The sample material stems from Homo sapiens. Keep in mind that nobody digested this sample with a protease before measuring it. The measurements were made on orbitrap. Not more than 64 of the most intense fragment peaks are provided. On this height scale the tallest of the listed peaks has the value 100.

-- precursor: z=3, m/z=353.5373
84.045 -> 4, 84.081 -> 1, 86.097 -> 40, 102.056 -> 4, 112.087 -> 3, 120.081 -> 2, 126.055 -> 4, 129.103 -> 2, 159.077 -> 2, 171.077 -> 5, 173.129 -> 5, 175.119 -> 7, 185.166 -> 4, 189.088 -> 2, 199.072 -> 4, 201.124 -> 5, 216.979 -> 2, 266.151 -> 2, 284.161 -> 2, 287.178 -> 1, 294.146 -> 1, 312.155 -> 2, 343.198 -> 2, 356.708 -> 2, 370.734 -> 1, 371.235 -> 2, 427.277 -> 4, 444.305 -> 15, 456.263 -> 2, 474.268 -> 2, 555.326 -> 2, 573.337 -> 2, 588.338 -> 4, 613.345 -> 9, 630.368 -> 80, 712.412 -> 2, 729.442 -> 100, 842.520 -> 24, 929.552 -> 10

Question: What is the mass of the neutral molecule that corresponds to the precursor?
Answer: With 1.00728 as the proton mass, (m/z − 1.00728) × 3 = 1057.590 Da.

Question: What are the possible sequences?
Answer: ESIVGEIRR, high, 99%

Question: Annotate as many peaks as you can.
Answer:
| m/z | ion |
|---|---|
| 84.045 | imm(E-H2O) |
| 86.097 | imm(L/I) |
| 102.056 | a1 |
| 112.087 | imm(R-NH3) |
| 173.129 | int SI-CO |
| 175.119 | y1 |
| 189.088 | a2 |
| 199.072 | b2-H2O |
| 201.124 | int SI |
| 287.178 | y4++ |
| 312.155 | b3-H2O |
| 356.708 | y6-NH3++ |
| 427.277 | y3-NH3 |
| 444.305 | y3 |
| 613.345 | y5-NH3 |
| 630.368 | y5 |
| 712.412 | y6-NH3 |
| 729.442 | y6 |
| 842.520 | y7 |
| 929.552 | y8 |